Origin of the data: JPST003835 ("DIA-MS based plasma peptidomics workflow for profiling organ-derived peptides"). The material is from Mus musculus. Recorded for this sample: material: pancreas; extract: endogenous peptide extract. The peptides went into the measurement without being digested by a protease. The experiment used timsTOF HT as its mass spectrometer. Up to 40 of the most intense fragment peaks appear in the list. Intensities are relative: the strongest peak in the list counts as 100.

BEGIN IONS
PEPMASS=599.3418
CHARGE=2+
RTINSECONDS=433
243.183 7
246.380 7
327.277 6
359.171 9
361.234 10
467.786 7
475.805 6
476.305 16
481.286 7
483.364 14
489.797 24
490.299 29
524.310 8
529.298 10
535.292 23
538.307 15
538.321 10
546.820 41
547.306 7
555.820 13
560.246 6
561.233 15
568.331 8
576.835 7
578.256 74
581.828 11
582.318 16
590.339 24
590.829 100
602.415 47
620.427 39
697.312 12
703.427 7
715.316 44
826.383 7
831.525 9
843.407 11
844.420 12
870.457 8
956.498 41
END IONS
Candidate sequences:
1) KIIKHPNFNS (99%)
Modified residues: none
Elemental formula: C55H88N16O14
Theoretical neutral mass: 1196.6666 Da
Bonds covered: 8 of 9
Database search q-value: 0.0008
Marked peaks:
  578.256 y5
  715.316 y6 +H
  843.407 y7 +K
  956.498 y8 +I
  535.292 y9^2 +I
  483.364 b4
  620.427 b5 +H
  831.525 b7 +PN
  489.797 b8^2 +F
  546.820 b9^2 +N
  560.246 y5-H2O
  561.233 y5-NH3
  697.312 y6-H2O
  826.383 y7-NH3
  602.415 b5-H2O
  481.286 b8-NH3^2
  538.307 b9-NH3^2
  327.277 a3
  590.339 prec-H2O^2
  590.829 prec-NH3^2
  359.171 int(PNF)
  490.299 b8^2 13C